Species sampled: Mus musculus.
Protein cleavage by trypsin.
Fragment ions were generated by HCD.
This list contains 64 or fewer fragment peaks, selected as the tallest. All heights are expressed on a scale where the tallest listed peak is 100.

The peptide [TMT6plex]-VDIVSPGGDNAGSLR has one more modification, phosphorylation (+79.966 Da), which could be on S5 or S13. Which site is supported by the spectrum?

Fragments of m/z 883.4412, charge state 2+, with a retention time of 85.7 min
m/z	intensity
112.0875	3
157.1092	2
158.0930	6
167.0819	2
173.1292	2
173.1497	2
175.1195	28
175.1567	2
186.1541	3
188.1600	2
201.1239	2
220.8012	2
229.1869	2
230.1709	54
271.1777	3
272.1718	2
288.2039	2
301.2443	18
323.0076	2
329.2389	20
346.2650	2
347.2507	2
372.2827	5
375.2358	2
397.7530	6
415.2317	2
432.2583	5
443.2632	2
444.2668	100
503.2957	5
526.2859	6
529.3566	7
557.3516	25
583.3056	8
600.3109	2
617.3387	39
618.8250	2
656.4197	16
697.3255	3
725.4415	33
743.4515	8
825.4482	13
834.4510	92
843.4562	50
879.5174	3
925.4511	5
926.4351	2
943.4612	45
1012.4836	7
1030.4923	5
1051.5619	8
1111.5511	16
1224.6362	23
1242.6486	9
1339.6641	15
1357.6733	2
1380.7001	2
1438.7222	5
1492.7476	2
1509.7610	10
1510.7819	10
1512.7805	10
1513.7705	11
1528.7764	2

The residue carrying it is S5: [TMT6plex]-VDIVS[Phospho]PGGDNAGSLR. Take y4 at 432.2583, y6 at 617.3387 and y10 at 943.4612: this evidence fits S5 and not S13.

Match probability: 99%
Annotation:
* 112.0875 = R-NH3 immonium
* 157.1092 = y1-H2O
* 158.0930 = y1-NH3
* 173.1292 = internal SL-CO
* 175.1195 = y1
* 201.1239 = internal SL
* 230.1709 = tag ion
* 271.1777 = y2-NH3
* 288.2039 = y2
* 301.2443 = a1
* 329.2389 = b1
* 375.2358 = y3
* 415.2317 = y4-NH3
* 432.2583 = y4
* 444.2668 = b2
* 503.2957 = y5
* 529.3566 = a3
* 557.3516 = b3
* 600.3109 = y6-NH3
* 617.3387 = y6
* 656.4197 = b4
* 725.4415 = b5-H3PO4
* 834.4510 = parent-H3PO4 2+
* 879.5174 = b7-H3PO4
* 925.4511 = y10-H2O
* 926.4351 = y10-NH3
* 943.4612 = y10
* 1012.4836 = y11-H3PO4
* 1051.5619 = b9-H3PO4
* 1111.5511 = y12-H3PO4
* 1224.6362 = y13-H3PO4
* 1339.6641 = y14-H3PO4
* 1380.7001 = b13-H3PO4